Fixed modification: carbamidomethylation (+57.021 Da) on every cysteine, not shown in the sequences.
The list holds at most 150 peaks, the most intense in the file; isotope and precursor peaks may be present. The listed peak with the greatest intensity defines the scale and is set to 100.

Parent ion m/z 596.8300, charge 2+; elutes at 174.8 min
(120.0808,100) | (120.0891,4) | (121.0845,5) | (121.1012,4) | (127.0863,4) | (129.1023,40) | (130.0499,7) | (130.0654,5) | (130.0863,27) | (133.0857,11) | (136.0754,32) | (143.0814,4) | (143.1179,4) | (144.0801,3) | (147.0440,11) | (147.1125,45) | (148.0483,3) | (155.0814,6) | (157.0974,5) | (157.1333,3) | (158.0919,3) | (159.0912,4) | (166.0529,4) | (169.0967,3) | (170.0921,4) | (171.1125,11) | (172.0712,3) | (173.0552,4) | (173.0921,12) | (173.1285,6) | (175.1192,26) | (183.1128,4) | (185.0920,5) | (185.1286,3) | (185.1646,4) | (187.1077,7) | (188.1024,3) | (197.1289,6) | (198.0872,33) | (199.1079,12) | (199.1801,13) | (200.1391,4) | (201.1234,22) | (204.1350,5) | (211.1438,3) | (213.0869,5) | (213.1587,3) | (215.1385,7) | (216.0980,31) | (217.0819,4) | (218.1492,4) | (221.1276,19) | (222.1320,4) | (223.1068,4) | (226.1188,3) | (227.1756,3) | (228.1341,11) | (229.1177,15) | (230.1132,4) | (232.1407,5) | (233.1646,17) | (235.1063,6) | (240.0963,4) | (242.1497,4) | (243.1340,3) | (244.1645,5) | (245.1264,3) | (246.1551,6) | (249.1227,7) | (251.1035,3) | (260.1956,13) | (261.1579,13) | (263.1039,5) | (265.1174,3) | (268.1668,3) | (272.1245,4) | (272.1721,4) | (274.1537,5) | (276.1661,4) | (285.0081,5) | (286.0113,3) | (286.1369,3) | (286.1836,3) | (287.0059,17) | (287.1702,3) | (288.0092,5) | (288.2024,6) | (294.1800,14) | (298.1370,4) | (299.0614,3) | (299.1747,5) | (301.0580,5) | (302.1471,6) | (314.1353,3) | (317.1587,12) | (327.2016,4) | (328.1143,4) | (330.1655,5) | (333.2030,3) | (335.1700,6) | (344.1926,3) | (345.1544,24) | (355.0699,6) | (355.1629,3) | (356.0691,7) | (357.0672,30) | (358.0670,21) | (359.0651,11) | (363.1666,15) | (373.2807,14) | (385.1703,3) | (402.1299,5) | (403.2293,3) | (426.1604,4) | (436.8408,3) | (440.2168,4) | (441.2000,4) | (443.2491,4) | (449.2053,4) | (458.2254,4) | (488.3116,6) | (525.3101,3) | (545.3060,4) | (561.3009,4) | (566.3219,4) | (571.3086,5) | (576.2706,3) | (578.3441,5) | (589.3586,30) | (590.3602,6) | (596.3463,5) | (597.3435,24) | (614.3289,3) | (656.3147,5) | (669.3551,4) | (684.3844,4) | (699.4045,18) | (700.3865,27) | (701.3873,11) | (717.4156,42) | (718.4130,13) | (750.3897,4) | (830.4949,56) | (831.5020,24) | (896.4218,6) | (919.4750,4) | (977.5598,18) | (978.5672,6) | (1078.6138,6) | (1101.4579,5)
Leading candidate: [+43.0058]-ATFLQTDLLK - firm, 99%
Modifications: carbamylation on the N-terminus
Formula: C54H89N13O17
Precursor mass error: -3.8 ppm
Protein: Zinc finger ZZ-type and EF-hand domain-containing protein 1 (ZZEF1, O43149)
Neutral mass: 1191.645 Da
Peak labels: 120.0808 imm. F, 121.0845 imm. F M+1, 129.1023 y1-H2O, 130.0863 y1-NH3, 147.1125 y1, 188.1024 a2, 198.0872 b2-H2O, 199.1801 int(LL-CO), 201.1234 int(DL-CO), 216.0980 b2, 217.0819 int(TD), 221.1276 int(TF-CO), 222.1320 int(TF-CO) M+1, 227.1756 int(LL), 229.1177 int(DL), 230.1132 int(QT), 233.1646 int(FL-CO), 242.1497 int(LQ), 249.1227 int(TF), 260.1956 y2, 261.1579 int(FL), 330.1655 int(TDL), 335.1700 a3, 345.1544 b3-H2O, 363.1666 b3, 373.2807 y3, 443.2491 int(TDLL), 458.2254 int(LQTD), 488.3116 y4, 589.3586 y5, 590.3602 y5 M+1, 699.4045 y6-H2O, 700.3865 y6-NH3, 701.3873 y6-NH3 M+1, 717.4156 y6, 718.4130 y6 M+1, 830.4949 y7, 831.5020 y7 M+1, 977.5598 y8, 978.5672 y8 M+1, 1078.6138 y9

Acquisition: The biological material was derived from Homo sapiens. Sample conditions: run type: fraction series; strain: HEK293; material: cells; dose: 250 µg peptide; fraction: 01. Digested with trypsin. Fragmentation used: HCD.